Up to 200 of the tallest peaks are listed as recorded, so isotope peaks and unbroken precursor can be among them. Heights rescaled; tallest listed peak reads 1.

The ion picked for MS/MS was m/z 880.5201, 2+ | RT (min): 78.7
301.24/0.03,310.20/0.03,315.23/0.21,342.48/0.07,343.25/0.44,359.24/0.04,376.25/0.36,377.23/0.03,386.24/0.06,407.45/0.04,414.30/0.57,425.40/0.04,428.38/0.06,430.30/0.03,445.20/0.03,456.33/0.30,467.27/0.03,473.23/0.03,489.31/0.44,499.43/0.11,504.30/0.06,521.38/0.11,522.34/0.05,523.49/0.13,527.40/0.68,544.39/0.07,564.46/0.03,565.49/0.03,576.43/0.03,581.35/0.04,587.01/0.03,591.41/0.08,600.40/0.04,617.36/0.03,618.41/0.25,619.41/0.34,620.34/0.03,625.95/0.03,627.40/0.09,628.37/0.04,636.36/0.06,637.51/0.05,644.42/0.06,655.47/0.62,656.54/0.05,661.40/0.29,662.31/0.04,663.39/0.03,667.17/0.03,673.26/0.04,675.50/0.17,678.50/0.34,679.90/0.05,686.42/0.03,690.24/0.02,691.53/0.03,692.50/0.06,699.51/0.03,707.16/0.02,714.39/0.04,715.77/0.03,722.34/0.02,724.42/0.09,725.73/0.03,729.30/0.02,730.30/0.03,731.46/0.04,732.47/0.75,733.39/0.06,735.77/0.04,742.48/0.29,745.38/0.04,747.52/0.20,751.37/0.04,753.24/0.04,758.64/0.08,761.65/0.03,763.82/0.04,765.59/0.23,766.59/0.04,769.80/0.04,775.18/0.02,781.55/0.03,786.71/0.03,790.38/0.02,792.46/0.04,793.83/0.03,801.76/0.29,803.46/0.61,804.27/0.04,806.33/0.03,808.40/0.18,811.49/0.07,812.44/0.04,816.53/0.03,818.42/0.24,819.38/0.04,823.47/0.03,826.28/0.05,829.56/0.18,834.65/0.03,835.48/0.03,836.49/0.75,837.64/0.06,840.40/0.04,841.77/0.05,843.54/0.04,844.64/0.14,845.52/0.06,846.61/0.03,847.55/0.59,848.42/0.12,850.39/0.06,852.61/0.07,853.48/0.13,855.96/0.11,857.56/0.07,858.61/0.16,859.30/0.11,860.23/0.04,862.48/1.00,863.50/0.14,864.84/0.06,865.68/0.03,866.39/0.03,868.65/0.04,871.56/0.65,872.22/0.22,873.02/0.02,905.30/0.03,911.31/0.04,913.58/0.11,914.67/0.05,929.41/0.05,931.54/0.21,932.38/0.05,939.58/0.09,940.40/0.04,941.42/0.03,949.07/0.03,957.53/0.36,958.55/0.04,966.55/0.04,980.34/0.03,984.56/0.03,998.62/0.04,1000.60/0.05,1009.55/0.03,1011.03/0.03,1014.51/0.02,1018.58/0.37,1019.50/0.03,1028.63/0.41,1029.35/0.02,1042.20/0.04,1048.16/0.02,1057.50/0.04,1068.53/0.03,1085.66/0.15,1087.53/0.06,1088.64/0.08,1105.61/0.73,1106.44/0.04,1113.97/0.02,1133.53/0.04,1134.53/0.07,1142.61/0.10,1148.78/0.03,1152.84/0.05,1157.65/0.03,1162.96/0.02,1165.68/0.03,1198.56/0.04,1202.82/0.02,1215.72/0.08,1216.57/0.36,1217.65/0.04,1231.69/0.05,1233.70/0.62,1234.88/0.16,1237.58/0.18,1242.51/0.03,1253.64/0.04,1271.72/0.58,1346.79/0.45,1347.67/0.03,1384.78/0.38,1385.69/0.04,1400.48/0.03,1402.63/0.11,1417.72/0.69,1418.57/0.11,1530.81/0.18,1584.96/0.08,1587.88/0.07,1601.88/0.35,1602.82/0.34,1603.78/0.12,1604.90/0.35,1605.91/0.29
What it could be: {"(+229.16)-LAIQSSQAGGELK(+229.16)": 0.99}
Chemical formula: C71[13C]8H136N18[15N]2O24
Calculated monoisotopic mass: 1759.0245 Da
Precursor error: +0.6 ppm
Cleavages seen: 12 of 12
From protein: Host cell factor 1 (HCFC1, P51610)
Species: Homo sapiens
Order not fixed by the main ion series: none
What each peak is:
376.25	y1
489.31	y2
618.41	y3
675.50	y4
732.47	y5
803.46	y6
931.54	y7
1018.58	y8
1105.61	y9
1233.70	y10
1346.79	y11
1417.72	y12
343.25	b1
414.30	b2
527.40	b3
655.47	b4
742.48	b5
829.56	b6
957.53	b7
1028.63	b8
1085.66	b9
1142.61	b10
1271.72	b11
1384.78	b12
359.24	y1-17
600.40	y3-18
913.58	y7-18
1215.72	y10-18
724.42	b5-18
811.49	b6-18
939.58	b7-18
1253.64	b11-18
315.23	a1
499.43	a3
627.40	a4
871.56	parent-18^2
377.23	y1 13C
656.54	b4 13C
733.39	y5 13C
804.27	y6 13C
914.67	y7-18 13C
932.38	y7 13C
940.40	b7-18 13C
958.55	b7 13C
1019.50	y8 13C
1106.44	y9 13C
1234.88	y10 13C
1347.67	y11 13C
1385.69	b12 13C
1418.57	y12 13C

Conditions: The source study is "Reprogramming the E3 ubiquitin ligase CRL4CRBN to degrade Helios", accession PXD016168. This sample is of Homo sapiens origin. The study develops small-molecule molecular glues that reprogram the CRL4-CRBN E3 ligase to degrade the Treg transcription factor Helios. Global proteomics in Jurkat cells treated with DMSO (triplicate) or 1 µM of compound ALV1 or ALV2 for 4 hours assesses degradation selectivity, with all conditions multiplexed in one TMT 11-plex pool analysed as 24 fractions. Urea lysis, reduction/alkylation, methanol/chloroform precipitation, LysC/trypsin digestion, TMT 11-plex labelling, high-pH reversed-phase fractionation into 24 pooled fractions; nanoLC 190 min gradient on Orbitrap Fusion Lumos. Conditions of this sample: run type: fraction series; strain: Jurkat; material: cells; health: T-cell acute lymphoblastic leukemia cell line; time: 4 hours; tmt channels: vehicle (DMSO) x3, ALV1 1 µM, ALV2 1 µM; fraction: 9. Digestion enzyme: trypsin. Measured on Orbitrap Fusion Lumos (CID). Fragments were measured at unit resolution, so match them within 0.5 m/z.